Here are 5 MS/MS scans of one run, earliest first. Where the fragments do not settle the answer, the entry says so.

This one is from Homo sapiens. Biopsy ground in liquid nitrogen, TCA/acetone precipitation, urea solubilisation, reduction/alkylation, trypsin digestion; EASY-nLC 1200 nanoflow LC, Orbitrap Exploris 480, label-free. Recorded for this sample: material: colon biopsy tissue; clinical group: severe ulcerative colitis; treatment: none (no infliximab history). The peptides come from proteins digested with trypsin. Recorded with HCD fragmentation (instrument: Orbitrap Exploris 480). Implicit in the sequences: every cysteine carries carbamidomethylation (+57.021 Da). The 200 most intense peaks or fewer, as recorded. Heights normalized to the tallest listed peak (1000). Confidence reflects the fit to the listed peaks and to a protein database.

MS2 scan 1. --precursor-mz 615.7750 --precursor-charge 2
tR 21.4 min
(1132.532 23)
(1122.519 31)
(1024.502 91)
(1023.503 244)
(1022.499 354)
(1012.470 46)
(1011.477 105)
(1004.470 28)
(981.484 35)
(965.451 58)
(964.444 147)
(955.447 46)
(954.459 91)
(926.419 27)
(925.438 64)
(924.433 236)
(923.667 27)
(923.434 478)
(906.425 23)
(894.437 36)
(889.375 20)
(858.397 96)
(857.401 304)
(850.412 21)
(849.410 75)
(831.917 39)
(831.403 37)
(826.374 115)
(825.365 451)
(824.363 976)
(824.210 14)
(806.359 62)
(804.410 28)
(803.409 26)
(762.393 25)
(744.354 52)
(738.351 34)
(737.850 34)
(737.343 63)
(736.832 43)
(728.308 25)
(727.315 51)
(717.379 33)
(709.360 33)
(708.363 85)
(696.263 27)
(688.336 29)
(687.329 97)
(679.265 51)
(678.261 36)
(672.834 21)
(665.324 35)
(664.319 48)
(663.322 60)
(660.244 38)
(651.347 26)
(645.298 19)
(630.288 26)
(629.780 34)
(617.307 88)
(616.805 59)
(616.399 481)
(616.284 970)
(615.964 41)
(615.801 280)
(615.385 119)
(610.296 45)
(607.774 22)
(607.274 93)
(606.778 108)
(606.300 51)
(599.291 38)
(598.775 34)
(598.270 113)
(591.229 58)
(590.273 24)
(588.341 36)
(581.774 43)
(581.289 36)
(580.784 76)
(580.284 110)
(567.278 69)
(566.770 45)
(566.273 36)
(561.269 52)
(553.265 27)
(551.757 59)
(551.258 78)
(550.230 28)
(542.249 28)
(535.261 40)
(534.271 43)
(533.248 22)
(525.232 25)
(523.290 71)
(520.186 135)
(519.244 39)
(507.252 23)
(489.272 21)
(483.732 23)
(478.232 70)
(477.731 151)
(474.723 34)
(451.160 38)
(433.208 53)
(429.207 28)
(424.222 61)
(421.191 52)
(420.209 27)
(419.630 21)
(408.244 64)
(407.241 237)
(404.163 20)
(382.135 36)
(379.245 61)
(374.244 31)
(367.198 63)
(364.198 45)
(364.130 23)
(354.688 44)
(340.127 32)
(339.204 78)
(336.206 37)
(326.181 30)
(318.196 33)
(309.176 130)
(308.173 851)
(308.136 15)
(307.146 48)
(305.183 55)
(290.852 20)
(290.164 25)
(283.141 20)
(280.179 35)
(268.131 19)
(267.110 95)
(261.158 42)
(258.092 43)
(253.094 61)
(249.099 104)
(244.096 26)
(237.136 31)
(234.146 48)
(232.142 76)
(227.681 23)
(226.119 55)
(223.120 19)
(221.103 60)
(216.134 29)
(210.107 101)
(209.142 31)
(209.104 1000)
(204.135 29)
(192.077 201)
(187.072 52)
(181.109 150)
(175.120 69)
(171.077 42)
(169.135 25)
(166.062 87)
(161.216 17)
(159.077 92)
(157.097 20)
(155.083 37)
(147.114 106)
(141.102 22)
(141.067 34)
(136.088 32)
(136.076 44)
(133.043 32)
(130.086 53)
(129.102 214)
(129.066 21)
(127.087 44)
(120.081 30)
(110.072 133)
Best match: EHDSVELNCK
Assignment confidence: strong, 90%
Peak annotations: Imm-H (110.07), y1-H2O (129.10), y1-NH3 (130.09), Imm-C(cam) (133.04), y1 (147.11), b2-H2O (249.10), b2 (267.11), y2 (307.15), b3-H2O (364.13), b3 (382.14), y3-NH3 (404.16), y3 (421.19), b4-H2O (451.16), y4 (534.27), y9-H2O 2+ (542.25), b5-H2O (550.23), y9 2+ (551.26), y9 2+ isotope (551.76), parent-H2O 2+ (606.78), parent-H2O 2+ isotope (607.27), parent-H2O 2+ 2nd isotope (607.77), y5-H2O (645.30), y5 (663.32), y5 isotope (664.32), y5 2nd isotope (665.32), b6-H2O (679.27), y6 (762.39), y7-H2O (831.40), y7 (849.41), y7 isotope (850.41), y8 (964.44), y8 isotope (965.45)

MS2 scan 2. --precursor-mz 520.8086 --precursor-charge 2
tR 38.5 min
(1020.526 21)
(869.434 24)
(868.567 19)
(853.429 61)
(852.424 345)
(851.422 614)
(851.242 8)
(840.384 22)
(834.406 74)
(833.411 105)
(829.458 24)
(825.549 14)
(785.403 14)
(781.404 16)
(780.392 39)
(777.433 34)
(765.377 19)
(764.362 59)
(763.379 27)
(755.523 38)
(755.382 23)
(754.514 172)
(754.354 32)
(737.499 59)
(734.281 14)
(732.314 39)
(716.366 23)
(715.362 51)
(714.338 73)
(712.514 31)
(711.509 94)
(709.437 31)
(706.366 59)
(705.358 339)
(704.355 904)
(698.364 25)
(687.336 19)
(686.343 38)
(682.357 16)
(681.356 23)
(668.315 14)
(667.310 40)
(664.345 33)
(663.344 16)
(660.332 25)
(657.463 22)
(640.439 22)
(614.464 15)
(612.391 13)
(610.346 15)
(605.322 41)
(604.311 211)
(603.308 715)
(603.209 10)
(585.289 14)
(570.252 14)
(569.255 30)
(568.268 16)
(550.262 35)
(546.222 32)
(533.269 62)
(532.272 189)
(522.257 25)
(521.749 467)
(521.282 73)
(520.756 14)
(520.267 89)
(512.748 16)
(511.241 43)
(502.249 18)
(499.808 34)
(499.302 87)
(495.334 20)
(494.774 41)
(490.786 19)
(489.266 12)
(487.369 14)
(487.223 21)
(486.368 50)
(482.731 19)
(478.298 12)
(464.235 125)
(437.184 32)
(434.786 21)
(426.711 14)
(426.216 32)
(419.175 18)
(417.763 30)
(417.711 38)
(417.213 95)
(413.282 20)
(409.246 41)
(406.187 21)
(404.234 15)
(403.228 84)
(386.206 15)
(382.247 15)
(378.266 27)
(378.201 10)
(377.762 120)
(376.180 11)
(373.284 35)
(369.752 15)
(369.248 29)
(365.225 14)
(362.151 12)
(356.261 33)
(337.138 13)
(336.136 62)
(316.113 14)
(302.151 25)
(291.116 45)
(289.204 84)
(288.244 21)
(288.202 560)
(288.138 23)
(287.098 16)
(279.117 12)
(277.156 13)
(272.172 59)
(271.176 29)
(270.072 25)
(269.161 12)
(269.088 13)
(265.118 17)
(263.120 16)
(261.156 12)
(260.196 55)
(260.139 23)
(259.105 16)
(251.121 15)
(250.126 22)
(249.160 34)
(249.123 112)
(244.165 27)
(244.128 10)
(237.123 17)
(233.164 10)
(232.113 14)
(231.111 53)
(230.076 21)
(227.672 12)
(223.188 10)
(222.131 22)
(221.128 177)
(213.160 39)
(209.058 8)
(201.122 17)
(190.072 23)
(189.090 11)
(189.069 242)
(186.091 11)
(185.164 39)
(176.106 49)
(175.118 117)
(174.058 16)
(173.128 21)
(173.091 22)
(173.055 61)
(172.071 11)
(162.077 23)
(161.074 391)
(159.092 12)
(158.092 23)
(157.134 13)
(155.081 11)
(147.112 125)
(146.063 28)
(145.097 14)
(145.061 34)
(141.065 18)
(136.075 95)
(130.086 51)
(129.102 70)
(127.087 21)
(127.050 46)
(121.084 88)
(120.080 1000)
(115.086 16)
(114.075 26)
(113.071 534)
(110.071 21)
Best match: GDNPK[Carbamyl]LLLK
Assignment confidence: weak, 40%
Peak annotations: y1-H2O (129.10), y1-NH3 (130.09), a2 (145.06), y1 (147.11), b2 (173.06), b2 isotope (174.06), a3 (259.11), y2 (260.20), b3-H2O (269.09), b3-NH3 (270.07), b3 (287.10), y3-NH3 (356.26), y6-NH3 2+ (369.25), y6-NH3 2+ isotope (369.75), y3 (373.28), y6 2+ (377.76), y6 2+ isotope (378.27), y7 2+ (434.79), y4 (486.37), y4 isotope (487.37), y5-NH3 (640.44), y5 (657.46), y6-NH3 (737.50), y6 (754.51), y6 isotope (755.52), b7 (781.40), y7 (868.57)

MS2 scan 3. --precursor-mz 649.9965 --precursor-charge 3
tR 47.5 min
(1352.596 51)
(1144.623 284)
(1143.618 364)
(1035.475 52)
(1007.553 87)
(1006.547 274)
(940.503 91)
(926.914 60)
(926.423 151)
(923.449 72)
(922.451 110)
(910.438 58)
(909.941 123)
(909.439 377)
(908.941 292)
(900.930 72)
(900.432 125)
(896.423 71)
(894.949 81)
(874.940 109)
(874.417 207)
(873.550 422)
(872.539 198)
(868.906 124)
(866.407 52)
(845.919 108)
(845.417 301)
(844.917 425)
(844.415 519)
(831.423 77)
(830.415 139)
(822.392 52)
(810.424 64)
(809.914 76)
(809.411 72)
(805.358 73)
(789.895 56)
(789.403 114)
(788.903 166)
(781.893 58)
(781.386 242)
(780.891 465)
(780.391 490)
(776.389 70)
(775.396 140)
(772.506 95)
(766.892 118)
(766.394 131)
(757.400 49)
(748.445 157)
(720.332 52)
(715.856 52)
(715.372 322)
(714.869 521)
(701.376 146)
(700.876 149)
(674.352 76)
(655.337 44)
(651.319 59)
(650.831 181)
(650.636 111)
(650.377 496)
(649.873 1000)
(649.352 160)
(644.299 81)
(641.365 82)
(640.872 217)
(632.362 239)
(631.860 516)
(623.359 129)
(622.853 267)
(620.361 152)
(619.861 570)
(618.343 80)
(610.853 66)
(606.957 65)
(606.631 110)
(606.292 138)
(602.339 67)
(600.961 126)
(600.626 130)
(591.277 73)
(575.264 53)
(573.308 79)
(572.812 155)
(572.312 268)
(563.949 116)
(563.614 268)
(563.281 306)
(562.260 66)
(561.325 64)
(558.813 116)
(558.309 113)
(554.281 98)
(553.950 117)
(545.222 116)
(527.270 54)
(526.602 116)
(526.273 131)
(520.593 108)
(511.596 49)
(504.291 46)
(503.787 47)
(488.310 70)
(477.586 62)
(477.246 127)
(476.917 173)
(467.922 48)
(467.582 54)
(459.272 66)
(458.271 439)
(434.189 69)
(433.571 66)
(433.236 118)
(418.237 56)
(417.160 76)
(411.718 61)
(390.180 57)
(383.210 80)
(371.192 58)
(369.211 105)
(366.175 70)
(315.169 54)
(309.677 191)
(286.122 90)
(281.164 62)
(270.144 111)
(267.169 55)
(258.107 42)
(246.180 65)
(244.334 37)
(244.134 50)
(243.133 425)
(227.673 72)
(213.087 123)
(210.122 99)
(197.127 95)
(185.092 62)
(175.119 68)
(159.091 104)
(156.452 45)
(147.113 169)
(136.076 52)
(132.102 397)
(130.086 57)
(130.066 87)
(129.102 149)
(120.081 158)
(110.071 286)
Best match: RPLGHGFGLAHPGMMQEL
Assignment confidence: very strong, 99%
Peak annotations: Imm-H (110.07), Imm-F (120.08), y1 (132.10), b3-H2O 2+ (175.12), y2-H2O (243.13), y2-H2O isotope (244.13), b5 2+ (281.16), int(PGM) (286.12), b6 2+ (309.68), y3-H2O (371.19), b7 2+ (383.21), b8 2+ (411.72), int(PGMM) (417.16), b10 2+ (503.79), b10 2+ isotope (504.29), int(PGMMQ) (545.22), b5 (561.33), b11 2+ (572.31), b11 2+ isotope (572.81), b6 (618.34), b14 2+ (714.87), b14 2+ isotope (715.37), b15 2+ (780.39), b15 2+ isotope (780.89), b15 2+ 2nd isotope (781.39), b15 2+ 3rd isotope (781.89), y7 (805.36), b16 2+ (844.42), b16 2+ isotope (844.92), b16 2+ 2nd isotope (845.42), b16 2+ 3rd isotope (845.92), y17 2+ (896.42), b17-NH3 2+ (900.43), b17-NH3 2+ isotope (900.93), b17 2+ (908.94), b17 2+ isotope (909.44), b17 2+ 2nd isotope (909.94), b17 2+ 3rd isotope (910.44), b10 (1006.55), b10 isotope (1007.55), b11 (1143.62), b11 isotope (1144.62)

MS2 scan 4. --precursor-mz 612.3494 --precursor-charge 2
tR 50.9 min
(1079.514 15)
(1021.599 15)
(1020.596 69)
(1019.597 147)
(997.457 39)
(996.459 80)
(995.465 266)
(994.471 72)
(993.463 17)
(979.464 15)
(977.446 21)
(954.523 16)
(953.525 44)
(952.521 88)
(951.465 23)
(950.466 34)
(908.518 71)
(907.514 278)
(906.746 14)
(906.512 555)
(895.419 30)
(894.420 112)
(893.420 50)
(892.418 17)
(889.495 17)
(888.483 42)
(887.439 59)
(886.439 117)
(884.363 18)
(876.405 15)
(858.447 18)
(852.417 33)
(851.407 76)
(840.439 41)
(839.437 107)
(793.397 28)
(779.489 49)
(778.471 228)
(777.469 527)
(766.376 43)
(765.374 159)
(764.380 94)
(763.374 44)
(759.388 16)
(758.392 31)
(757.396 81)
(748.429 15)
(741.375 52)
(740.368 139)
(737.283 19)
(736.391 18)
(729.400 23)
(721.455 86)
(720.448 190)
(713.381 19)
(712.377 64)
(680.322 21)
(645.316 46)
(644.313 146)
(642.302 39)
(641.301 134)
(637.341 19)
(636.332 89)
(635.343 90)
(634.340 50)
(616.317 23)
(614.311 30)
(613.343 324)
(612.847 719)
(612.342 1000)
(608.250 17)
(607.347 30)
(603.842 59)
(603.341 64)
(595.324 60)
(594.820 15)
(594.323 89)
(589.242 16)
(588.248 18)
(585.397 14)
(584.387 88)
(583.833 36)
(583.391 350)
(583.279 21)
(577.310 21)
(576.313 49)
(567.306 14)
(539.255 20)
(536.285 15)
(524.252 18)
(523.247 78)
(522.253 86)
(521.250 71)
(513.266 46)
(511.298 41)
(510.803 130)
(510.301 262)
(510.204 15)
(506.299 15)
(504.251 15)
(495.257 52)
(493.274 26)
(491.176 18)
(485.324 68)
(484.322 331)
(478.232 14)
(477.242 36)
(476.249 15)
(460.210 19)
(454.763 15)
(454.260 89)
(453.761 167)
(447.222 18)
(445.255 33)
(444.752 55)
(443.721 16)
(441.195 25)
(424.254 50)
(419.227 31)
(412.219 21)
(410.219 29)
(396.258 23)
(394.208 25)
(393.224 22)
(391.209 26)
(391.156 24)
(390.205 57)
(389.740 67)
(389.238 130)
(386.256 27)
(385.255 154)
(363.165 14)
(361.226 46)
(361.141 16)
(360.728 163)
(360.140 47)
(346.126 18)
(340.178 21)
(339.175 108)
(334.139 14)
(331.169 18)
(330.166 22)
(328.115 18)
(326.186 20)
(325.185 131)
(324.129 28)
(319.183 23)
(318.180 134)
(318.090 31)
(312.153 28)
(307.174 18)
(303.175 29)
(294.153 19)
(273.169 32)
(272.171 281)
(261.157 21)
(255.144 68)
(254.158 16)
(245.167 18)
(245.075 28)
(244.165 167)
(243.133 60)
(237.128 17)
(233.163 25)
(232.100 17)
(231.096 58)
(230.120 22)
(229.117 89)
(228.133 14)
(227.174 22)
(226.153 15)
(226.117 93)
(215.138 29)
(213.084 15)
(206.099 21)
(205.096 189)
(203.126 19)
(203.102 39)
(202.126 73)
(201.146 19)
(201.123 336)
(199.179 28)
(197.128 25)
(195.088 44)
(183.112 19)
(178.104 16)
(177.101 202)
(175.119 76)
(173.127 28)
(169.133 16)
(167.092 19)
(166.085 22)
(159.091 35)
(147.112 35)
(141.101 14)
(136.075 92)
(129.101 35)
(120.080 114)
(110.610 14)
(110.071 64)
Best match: GFIEGHVVIPR
Assignment confidence: very strong, 99%
Peak annotations: Imm-H (110.07), Imm-F (120.08), int(GH-CO) (167.09), y1 (175.12), a2 (177.10), a2 isotope (178.10), int(GH) (195.09), b2 (205.10), b2 isotope (206.10), int(IE-CO) (215.14), int(FI-CO) (233.16), int(IE) (243.13), y2-H2O (254.16), y2-NH3 (255.14), int(FI) (261.16), y2 (272.17), int(GHV) (294.15), b3 (318.18), b3 isotope (319.18), int(EGH) (324.13), y6 2+ (360.73), y6 2+ isotope (361.23), y3 (385.26), y3 isotope (386.26), y7 2+ (389.24), y7 2+ isotope (389.74), int(GHVV) (393.22), a4 (419.23), y8-H2O 2+ (444.75), y8-H2O 2+ isotope (445.26), b4 (447.22), y8 2+ (453.76), y8 2+ isotope (454.26), y8 2+ 2nd isotope (454.76), y4 (484.32), y4 isotope (485.32), y9 2+ (510.30), y9 2+ isotope (510.80), y5 (583.39), y10 2+ (583.83), parent-H2O 2+ (603.34), parent-H2O 2+ isotope (603.84), parent 2+ (612.34), parent 2+ isotope (612.85), parent 2+ 2nd isotope (613.34), b6 (641.30), b6 isotope (642.30), a7 (712.38), a7 isotope (713.38), y6 (720.45), y6 isotope (721.46), b7 (740.37), b7 isotope (741.38), y7 (777.47), y7 isotope (778.47), b8 (839.44), b8 isotope (840.44), y8 (906.51), y8 isotope (907.51), y8 2nd isotope (908.52), b9 (952.52), b9 isotope (953.53), b9 2nd isotope (954.52), y9 (1019.60), y9 isotope (1020.60), y9 2nd isotope (1021.60)

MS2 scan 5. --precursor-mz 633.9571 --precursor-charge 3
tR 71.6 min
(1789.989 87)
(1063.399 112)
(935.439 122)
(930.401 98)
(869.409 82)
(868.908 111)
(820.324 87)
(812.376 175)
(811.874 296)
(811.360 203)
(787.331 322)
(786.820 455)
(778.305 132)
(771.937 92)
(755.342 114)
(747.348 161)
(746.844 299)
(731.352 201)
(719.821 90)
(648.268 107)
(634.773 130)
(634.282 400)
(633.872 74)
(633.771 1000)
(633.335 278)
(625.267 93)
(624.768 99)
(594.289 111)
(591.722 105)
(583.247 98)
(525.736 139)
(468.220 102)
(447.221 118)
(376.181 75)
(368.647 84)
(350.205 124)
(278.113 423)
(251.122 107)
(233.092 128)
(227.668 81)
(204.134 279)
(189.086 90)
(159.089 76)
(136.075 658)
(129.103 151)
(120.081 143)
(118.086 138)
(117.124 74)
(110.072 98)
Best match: YNLAIEEHCTFGDPIV + a sodium ion in place of a proton (+21.982 Da) (site open)
Assignment confidence: weak, 40%
Peak annotations: Imm-H (110.07), y1 (118.09), Imm-F (120.08), Imm-Y (136.08), b2 (278.11), y4-H2O (447.22), y12 2+ (719.82), y13 2+ (755.34), b13-NH3 2+ (778.31), b13 2+ (786.82), y14 2+ (811.87), y14 2+ isotope (812.38), y15 2+ (868.91), y15 2+ isotope (869.41), y8 (930.40)